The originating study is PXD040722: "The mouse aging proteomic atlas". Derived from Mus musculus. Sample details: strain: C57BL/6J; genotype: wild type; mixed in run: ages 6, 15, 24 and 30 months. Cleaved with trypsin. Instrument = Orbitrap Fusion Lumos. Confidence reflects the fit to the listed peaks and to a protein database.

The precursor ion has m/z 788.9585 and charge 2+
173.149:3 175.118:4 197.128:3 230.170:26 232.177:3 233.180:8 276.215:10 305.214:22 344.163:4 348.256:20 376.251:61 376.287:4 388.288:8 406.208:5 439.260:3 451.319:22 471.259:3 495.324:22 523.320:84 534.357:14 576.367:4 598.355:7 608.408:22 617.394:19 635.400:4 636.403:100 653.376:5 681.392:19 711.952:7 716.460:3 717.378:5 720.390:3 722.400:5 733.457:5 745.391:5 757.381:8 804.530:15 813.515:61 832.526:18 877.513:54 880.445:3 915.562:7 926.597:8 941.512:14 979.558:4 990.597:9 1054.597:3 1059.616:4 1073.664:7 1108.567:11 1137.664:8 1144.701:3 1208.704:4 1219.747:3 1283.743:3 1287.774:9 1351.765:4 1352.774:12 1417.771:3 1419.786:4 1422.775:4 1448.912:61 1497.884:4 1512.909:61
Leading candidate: (tmtpro)-AFLPVM(ox)M(ox)K(tmtpro)
Est. probability: 99%
Modifications: a TMTpro tag on the N-terminus, oxidation on M6, oxidation on M7 and a TMTpro tag on K8
Elemental formula: C60[13C]14H123N11[15N]4O17S2
Calculated monoisotopic mass: 1575.9014 Da
Precursor mass error: +0.7 ppm
Explained intensity: 58%
Bond coverage: 7 of 7
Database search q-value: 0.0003
Source protein: Estradiol 17-beta-dehydrogenase 11 (Hsd17b11, Q9EQ06)
Residues: 154-161
Taxon: Mus musculus
Precursor neutral mass: 1575.902 Da
Residues the ladder does not order: none
Fragment assignments:
173.149 3 ?
175.118 4 ?
197.128 3 int. PV
230.170 26 ?
232.177 3 ?
233.180 8 ?
276.215 10 ?
305.214 22 tag ion
344.163 4 int. PVM(ox)
348.256 20 a(1)
376.251 61 b(1)
376.287 4 ?
388.288 8 ?
406.208 5 ?
439.260 3 y(5)-CH4SO²⁺
451.319 22 y(1)
471.259 3 y(5)²⁺
495.324 22 a(2)
523.320 84 b(2)
534.357 14 y(2)-CH4SO
576.367 4 ?
598.355 7 y(2)
608.408 22 a(3)
617.394 19 ?
635.400 4 ?
636.403 100 b(3)
653.376 5 ?
681.392 19 y(3)-CH4SO
711.952 7 ?
716.460 3 ?
717.378 5 ?
720.390 3 ?
722.400 5 ?
733.457 5 b(4)
745.391 5 y(3)
757.381 8 ?
804.530 15 a(5)
813.515 61 ?
832.526 18 b(5)
877.513 54 y(5)-CH4SO
880.445 3 ?
915.562 7 b(6)-CH4SO
926.597 8 ?
941.512 14 y(5)
979.558 4 b(6)
990.597 9 y(6)-CH4SO
1054.597 3 y(6)
1059.616 4 ?
1073.664 7 ?
1108.567 11 ?
1137.664 8 y(7)-CH4SO
1144.701 3 ?
1208.704 4 ?
1219.747 3 ?
1283.743 3 ?
1287.774 9 ?
1351.765 4 ?
1352.774 12 ?
1417.771 3 ?
1419.786 4 ?
1422.775 4 ?
1448.912 61 ?
1497.884 4 ?
1512.909 61 ?